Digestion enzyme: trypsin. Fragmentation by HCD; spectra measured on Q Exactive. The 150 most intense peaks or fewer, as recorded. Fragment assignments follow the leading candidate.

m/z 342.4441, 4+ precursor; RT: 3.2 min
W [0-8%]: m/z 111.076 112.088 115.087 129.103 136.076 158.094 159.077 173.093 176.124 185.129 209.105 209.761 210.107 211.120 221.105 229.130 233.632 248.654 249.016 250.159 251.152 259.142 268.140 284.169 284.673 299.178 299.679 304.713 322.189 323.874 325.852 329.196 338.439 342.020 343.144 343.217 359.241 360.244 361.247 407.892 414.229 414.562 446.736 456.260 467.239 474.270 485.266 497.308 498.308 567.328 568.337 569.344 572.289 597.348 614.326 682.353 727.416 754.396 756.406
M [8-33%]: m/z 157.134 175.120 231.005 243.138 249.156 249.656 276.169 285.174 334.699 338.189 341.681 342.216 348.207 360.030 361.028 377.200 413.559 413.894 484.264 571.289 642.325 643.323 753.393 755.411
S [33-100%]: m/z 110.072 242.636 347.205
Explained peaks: y1 at 175.120, y2 at 276.169, y3 at 347.205, y4 at 484.264, y4++ at 242.636, y5 at 597.348, y5++ at 299.178, y6++ at 334.699, y11+++ at 413.559, y1-NH3 at 158.094, y2-NH3 at 259.142, y3-H2O at 329.196, y4-NH3 at 467.239, y4-H2O++ at 233.632, b5-NH3 at 567.328, b5-NH3++ at 284.169, b6-NH3 at 682.353, b7-NH3 at 753.393, b7-NH3++ at 377.200, parent-NH3++++ at 338.189, parent+++ at 456.260, int AL-CO at 157.134, int AT at 173.093, int AL at 185.129, int HA at 209.105, int LH at 251.152, int ALH at 322.189, immonium H at 110.072, immonium R-NH3 at 112.088, immonium H iso1 at 111.076, y1 iso1 at 176.124, int HA iso1 at 210.107, y4++ iso1 at 243.138, b5-NH3++ iso1 at 284.673, parent-NH3++++ iso1 at 338.439, y3 iso1 at 348.207, y11+++ iso1 at 413.894, y11+++ iso2 at 414.229, y11+++ iso3 at 414.562, y4 iso1 at 485.266, b7-NH3 iso1 at 754.396
ID: KARVEDALHATR
Estimated confidence: 0.99
Modifications: none | Error: -0.3 ppm | Intensity explained: 63% | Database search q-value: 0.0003 | Neutral mass: 1365.747 Da